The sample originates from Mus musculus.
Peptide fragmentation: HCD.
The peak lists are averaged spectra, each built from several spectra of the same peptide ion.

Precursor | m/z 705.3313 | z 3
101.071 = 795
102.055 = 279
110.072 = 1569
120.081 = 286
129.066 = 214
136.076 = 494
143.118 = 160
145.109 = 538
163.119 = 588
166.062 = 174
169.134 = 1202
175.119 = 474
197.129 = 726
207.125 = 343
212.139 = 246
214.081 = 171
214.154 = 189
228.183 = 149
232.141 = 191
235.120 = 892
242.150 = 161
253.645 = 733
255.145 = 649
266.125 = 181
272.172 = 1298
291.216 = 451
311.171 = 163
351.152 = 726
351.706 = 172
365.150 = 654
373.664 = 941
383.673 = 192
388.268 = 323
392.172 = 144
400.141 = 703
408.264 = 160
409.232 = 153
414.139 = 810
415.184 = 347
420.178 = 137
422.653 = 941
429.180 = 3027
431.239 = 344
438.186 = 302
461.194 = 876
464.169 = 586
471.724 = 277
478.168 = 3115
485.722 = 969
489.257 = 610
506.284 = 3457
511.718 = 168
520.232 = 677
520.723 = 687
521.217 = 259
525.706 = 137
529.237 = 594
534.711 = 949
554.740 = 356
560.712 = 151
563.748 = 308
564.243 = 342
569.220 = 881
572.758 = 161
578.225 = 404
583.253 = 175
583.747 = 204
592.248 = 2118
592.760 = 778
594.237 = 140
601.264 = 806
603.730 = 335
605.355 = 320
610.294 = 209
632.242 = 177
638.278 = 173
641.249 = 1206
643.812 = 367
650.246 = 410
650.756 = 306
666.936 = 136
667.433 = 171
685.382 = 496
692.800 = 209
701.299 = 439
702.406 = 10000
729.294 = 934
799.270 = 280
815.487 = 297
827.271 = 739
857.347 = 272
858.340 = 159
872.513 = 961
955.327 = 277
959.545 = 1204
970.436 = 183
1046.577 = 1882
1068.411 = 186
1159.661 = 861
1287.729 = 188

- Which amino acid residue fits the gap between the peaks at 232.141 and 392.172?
  Gap of 160.031 observed, consistent with residue mass 160.031 for cysteine (C) with carbamidomethylation.

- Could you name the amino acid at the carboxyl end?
  Arginine, symbol R.

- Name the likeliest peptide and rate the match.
  [iTRAQ4plex]-SC[Carbamidomethyl]S[Phospho]MHQLSSGIPVPHPR (confident, 98%)

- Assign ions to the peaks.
  Imm-Q = 101.071, Imm-H = 110.072, cleaved tag = 145.109, internal PV-CO = 169.134, y1 = 175.119, internal PV = 197.129, internal PH-CO = 207.125, internal QL-CO = 214.154, b1 = 232.141, internal PH = 235.120, internal QL = 242.150, y4++ = 253.645, y2-NH3 = 255.145, internal HQ = 266.125, y2 = 272.172, y6++ = 351.706, b5-H3PO4++ = 365.150, b2 = 392.172, y3 = 409.232, b5++ = 414.139, b6-H3PO4++ = 429.180, internal PVPH = 431.239, b3-H3PO4 = 461.194, b6++ = 478.168, b7-H3PO4++ = 485.722, y4-NH3 = 489.257, y4 = 506.284, b7-H2O++ = 525.706, b8-H3PO4++ = 529.237, b7++ = 534.711, b8-H2O++ = 569.220, b9-H3PO4++ = 572.758, b8++ = 578.225, b10-H3PO4++ = 601.264, y5 = 605.355, b10-H2O++ = 641.249, b10++ = 650.246, b10++ isotope = 650.756, y6-NH3 = 685.382, y6 = 702.406, b5-H3PO4 = 729.294, a5 = 799.270, y7 = 815.487, b5 = 827.271, b6-H3PO4 = 857.347, b6-H3PO4 isotope = 858.340, y8 = 872.513, b6 = 955.327, y9 = 959.545, b16++ = 970.436, y10 = 1046.577, b7 = 1068.411, y11 = 1159.661, y12 = 1287.729

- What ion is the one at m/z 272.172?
  m/z 272.172 is assigned as y2, that is, the last 2 residues (PR), charge 1+.

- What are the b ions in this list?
  b1, b2, b5, b6, b7, b8, b10 and b16.

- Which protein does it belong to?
  Stromal interaction molecule 2 (Stim2, P83093), residues 678 to 694.